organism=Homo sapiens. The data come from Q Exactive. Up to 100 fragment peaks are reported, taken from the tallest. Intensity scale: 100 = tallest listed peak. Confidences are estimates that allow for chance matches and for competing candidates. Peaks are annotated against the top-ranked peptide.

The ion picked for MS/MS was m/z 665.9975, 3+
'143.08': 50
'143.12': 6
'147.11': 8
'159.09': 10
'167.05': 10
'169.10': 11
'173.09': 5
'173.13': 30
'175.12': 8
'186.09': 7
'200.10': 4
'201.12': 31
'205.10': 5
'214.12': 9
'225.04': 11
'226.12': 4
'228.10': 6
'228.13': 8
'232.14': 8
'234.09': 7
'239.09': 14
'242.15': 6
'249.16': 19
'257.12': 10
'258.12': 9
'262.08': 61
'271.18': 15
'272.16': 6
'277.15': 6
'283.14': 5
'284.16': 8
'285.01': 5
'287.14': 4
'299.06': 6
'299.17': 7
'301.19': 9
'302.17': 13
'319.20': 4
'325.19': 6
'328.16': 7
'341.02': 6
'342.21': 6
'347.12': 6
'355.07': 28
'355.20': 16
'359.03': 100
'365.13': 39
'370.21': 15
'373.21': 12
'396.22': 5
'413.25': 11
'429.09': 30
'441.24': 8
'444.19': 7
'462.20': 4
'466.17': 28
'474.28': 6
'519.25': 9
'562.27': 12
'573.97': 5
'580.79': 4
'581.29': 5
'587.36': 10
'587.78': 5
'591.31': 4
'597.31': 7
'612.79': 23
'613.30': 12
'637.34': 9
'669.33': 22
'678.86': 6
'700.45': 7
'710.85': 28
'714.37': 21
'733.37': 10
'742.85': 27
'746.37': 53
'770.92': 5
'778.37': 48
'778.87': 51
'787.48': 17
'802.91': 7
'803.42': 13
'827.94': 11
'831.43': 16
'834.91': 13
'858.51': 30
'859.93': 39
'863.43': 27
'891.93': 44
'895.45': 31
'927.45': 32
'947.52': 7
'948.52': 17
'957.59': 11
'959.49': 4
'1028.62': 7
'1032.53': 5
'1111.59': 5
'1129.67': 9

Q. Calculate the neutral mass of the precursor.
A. 1994.971 Da, where the mass equals 3 times (m/z − 1.00728).

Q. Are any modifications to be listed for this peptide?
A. Modified: yes (oxidation on M8, oxidation on M12 and carbamidomethylation on C17).

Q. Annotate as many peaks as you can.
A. 175.12 is y1 +R, 733.37 is y6, 562.27 is y9++ +SM[+15.9949]R, 612.79 is y10++ +T, 669.33 is y11++ +L, 742.85 is y12++ +M[+15.9949], 778.37 is y13++ +A, 834.91 is y14++ +L, 863.43 is y15++ +G, 891.93 is y16++ +G, 927.45 is y17++ +A, 143.08 is b2 +AA, 214.12 is b3 +A, 328.16 is b5 +GG, 441.24 is b6 +L, 580.79 is y10-CH4SO++, 637.34 is y11-CH4SO++, 710.85 is y12-CH4SO++, 746.37 is y13-CH4SO++, 802.91 is y14-CH4SO++, 831.43 is y15-CH4SO++, 859.93 is y16-CH4SO++, 895.45 is y17-CH4SO++, 413.25 is a6, 186.09 is internal AGG, 200.10 is internal AAG, 228.13 is internal GGL, 242.15 is internal GLA, 257.12 is internal AAGG, 284.16 is internal LTS-H2O, 299.17 is internal AGGL, 302.17 is internal LTS, 462.20 is internal TLC[+57.0215]S, 581.29 is y10-CH4SO++ iso1, 613.30 is y10++ iso1, 778.87 is y13++ iso1, 803.42 is y14-CH4SO++ iso1

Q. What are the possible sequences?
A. AAAGGLAM[+15.9949]LTSM[+15.9949]RPTLC[+57.0215]SR (prob. 99%)

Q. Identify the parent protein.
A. Protein unc-45 homolog A (UNC45A, Q9H3U1), residues 837 to 855.

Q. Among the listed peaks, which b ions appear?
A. b2, b3, b5 and b6.

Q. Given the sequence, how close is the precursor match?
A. The calculated m/z is 665.9973, so the error is +0.3 ppm.